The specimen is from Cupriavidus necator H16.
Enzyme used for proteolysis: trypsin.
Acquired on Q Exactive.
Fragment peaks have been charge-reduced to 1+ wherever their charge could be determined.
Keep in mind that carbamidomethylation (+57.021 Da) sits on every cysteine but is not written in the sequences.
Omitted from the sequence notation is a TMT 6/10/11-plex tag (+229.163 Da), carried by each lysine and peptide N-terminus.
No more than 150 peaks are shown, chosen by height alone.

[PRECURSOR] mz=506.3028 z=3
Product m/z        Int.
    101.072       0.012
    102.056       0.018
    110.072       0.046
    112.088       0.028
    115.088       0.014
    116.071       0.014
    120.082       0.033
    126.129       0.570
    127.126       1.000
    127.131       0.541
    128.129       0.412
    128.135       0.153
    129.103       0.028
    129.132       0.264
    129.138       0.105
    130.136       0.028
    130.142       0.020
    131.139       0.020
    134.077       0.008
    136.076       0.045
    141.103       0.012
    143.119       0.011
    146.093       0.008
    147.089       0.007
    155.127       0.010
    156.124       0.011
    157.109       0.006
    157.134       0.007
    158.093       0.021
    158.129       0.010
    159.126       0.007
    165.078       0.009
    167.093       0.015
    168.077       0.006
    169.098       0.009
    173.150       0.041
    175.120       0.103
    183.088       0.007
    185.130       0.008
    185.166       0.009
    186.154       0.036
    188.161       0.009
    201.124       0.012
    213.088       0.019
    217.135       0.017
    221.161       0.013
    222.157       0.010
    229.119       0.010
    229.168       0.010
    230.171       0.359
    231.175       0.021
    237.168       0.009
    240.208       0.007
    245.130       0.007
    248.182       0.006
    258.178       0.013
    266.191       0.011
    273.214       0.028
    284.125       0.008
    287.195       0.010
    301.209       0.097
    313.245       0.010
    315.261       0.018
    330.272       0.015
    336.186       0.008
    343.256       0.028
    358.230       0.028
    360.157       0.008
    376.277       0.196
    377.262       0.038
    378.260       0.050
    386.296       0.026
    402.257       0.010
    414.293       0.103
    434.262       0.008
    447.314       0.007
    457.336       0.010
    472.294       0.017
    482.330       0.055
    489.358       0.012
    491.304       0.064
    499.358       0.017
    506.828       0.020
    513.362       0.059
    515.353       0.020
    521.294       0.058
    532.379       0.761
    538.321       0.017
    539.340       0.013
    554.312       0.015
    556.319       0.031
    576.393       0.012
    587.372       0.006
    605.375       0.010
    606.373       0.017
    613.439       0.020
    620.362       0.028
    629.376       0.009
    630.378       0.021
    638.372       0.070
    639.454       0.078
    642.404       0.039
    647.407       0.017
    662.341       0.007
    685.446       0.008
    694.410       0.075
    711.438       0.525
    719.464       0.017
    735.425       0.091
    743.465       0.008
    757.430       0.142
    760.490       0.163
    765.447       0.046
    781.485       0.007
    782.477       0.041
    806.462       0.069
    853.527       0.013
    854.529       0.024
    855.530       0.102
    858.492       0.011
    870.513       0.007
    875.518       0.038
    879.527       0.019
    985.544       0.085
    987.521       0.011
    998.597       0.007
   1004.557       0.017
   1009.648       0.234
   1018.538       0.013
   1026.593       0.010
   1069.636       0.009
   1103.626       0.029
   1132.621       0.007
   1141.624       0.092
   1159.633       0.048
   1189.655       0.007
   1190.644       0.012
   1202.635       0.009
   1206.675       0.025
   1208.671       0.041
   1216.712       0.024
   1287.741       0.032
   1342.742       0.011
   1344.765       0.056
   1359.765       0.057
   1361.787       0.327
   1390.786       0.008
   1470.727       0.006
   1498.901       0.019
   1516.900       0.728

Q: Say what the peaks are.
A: 112.088: R-NH3 immonium; 120.082: F immonium; 126.129: tag reporter; 127.126: tag reporter; 127.131: tag reporter; 128.129: tag reporter; 128.135: tag reporter; 129.132: tag reporter; 129.138: tag reporter; 130.136: tag reporter; 130.142: tag reporter; 131.139: tag reporter; 230.171: tag ion; 231.175: tag ion isotope; 284.125: int. PDA; 315.261: a1+; 343.256: b1+; 360.157: int. PFD; 376.277: y1+; 482.330: b2-NH3+; 491.304: y2+; 499.358: b2+; 620.362: y3-H2O+; 638.372: y3+; 694.410: b4-NH3+; 711.438: b4+; 735.425: y4+; 765.447: b5-NH3+; 782.477: b5+; 806.462: y5+; 879.527: b6+; 998.597: a7+; 1018.538: y7+; 1026.593: b7+; 1141.624: b8+; 1516.900: prec+

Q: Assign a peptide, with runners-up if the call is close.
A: IRPDAPFDK
ID confidence: 0.99

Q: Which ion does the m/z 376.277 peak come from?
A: What appears at m/z 376.277 is y1+, namely the last residue (K), charge 1+.

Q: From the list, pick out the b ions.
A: b1, b2, b4, b5, b6, b7 and b8.